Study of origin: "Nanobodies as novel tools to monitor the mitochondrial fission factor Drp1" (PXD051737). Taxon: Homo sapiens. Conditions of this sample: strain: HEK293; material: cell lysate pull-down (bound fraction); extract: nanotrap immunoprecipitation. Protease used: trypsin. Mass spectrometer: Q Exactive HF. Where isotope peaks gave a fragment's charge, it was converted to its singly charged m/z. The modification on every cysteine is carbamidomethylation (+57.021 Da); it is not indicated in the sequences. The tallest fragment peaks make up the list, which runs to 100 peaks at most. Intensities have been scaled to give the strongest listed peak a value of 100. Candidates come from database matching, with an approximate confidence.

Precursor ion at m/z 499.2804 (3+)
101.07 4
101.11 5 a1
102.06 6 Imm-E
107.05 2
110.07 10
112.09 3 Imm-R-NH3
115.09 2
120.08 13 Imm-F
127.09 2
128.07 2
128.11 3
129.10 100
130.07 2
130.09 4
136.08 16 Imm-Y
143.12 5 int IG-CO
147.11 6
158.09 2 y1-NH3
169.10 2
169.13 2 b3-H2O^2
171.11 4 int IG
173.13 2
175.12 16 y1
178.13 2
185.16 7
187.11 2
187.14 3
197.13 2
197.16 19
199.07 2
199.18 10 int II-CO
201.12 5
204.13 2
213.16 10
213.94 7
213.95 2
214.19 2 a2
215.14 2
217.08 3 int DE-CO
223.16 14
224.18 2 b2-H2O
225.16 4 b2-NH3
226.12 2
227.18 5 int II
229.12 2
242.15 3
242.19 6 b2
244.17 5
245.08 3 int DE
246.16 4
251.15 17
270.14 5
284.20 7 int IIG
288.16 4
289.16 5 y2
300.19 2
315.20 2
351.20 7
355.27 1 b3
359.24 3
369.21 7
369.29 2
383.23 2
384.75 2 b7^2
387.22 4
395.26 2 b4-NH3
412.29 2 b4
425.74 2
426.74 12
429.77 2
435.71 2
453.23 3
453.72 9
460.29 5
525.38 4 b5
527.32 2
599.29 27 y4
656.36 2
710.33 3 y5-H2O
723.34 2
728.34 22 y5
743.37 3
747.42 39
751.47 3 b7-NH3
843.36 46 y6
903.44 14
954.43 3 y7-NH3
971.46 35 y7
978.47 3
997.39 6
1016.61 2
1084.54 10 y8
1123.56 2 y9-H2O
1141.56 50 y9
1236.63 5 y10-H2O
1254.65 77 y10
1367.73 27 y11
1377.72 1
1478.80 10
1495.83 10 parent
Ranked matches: {"KIIGLKDEFYNR": 0.99}
Theoretical neutral mass: 1494.8195 Da
Share of listed intensity explained: 53%
Bond coverage: 10 of 11
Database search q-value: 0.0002
Protein match: Serine/threonine-protein phosphatase 4 regulatory subunit 3A (PPP4R3A, Q6IN85)
Measured neutral mass: 1494.819 Da
Order not shown by the fragments: F9-Y10